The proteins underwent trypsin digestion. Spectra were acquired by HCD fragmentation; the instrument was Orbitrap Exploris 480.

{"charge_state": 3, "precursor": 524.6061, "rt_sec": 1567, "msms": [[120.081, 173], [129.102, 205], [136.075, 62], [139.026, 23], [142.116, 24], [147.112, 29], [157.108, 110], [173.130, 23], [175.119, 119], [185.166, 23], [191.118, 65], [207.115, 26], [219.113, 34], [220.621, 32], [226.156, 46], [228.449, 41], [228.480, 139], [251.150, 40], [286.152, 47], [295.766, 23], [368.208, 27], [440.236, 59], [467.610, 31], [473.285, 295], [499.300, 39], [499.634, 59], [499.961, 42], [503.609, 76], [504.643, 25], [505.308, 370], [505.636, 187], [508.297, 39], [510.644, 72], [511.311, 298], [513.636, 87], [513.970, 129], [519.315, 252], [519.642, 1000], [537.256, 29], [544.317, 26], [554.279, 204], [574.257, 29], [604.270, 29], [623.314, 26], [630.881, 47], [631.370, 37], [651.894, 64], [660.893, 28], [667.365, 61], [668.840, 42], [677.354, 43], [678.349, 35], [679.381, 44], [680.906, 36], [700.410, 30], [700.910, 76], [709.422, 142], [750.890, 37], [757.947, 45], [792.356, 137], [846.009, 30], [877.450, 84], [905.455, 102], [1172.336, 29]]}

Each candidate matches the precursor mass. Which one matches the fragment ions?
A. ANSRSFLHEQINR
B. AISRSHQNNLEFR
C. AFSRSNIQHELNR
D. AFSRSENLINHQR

The answer is AFSRSENLINHQR, option D. Ion matches (b and y): 2 for A, 3 for B, 4 for C and 10 for D.

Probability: 99%
Fragment annotation:
120.081 imm. F
157.108 y(1)-H2O
175.119 y(1)
191.118 a(2)
219.113 b(2)
220.621 y(3) 2+
286.152 y(2)-NH3
440.236 y(3)
537.256 y(4)-NH3
554.279 y(4)
667.365 y(5)
668.840 y(11)-NH3 2+
677.354 y(11) 2+
750.890 y(12) 2+
792.356 b(7)
877.450 a(8)
905.455 b(8)